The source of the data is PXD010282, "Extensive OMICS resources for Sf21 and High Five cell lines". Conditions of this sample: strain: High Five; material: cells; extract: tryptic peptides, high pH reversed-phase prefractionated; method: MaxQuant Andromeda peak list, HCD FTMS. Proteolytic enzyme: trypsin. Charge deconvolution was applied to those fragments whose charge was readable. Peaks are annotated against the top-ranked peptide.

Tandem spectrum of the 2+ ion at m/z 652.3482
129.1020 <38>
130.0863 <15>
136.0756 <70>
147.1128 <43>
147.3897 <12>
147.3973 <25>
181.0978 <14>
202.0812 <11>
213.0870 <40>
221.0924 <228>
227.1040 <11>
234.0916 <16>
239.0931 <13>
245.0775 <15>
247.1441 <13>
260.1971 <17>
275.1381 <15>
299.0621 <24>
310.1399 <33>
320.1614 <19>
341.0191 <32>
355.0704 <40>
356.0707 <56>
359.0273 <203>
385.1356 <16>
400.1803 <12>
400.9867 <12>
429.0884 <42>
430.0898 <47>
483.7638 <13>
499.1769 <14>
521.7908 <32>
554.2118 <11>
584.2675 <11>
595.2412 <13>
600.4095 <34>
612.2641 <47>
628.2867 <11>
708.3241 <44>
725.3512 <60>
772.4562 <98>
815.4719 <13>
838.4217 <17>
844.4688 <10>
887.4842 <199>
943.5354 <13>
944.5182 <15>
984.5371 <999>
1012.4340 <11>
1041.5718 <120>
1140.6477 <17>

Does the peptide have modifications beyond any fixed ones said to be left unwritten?
Modifications to report: none.

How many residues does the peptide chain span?
Its length is 12 residues.

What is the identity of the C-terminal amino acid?
Lysine, K.

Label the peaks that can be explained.
y(1)+	147.1128
y(2)+	260.1971
y(5)+	600.4095
y(7)+	772.4562
y(8)+	887.4842
y(9)+	984.5371
b(2)+	221.0924
b(3)+	320.1614
y(1)-H2O+	129.1020
y(1)-NH3+	130.0863
y(9)-H2O++	483.7638
PD internal	213.0870
PDGD internal	385.1356
GDNL internal	400.1803
PDGDN internal	499.1769
PDGDNL internal	612.2641
Y immonium	136.0756

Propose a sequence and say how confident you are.
YGVPDGDNLLIK - high

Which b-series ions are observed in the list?
b2 and b3.

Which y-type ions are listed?
y1, y2, y5, y7, y8 and y9.

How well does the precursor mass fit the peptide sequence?
Calculated m/z 652.3483 implies an error of -0.1 ppm.

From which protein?
TBC1 domain family member 23 (SFRICE_018604, A0A2H1VAU5, Spodoptera frugiperda), residues 639 to 650; number of other genes with the same peptide: 2.